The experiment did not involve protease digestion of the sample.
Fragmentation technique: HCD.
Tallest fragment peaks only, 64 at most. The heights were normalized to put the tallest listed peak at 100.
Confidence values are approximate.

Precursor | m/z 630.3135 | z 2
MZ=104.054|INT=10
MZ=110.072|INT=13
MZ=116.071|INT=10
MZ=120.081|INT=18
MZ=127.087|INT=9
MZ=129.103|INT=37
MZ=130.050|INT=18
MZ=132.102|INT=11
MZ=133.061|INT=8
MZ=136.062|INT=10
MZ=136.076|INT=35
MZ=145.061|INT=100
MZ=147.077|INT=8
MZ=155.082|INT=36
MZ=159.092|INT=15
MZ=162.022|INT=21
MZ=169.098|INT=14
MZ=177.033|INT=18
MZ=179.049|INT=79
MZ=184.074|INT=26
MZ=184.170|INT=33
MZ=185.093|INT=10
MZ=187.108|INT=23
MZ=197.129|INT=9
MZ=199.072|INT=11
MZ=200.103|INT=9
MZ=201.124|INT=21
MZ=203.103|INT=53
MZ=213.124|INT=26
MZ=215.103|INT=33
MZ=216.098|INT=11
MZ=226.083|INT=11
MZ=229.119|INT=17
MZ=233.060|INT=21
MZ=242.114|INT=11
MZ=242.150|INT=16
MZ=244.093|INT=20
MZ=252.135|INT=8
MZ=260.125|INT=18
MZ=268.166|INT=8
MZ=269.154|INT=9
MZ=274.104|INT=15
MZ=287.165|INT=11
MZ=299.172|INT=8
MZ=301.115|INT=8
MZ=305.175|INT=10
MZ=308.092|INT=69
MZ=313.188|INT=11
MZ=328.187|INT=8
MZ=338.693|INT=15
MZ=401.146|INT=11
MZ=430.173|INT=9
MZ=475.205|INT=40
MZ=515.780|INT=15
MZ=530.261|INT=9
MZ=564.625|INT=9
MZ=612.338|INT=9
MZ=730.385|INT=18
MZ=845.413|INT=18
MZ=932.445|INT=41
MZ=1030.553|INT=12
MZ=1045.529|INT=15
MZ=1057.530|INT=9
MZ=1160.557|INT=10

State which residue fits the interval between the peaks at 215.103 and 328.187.
The distance between the peaks is 113.084, which fits the residue mass of leucine or isoleucine (L/I), 113.084.

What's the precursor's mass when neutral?
Neutral mass = 2 × (m/z − 1.00728) = 1258.612 Da.

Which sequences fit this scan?
VDLSDNRISGPS
Confidence in the match: 0.99
Other contenders: none close

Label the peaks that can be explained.
y2: 203.10
y3: 260.13
y7: 730.39
y8: 845.41
y9: 932.45
y10: 1045.53
y11: 1160.56
b2: 215.10
b3: 328.19
b10: 1057.53
y2-H2O: 185.09
y3-H2O: 242.11
a2: 187.11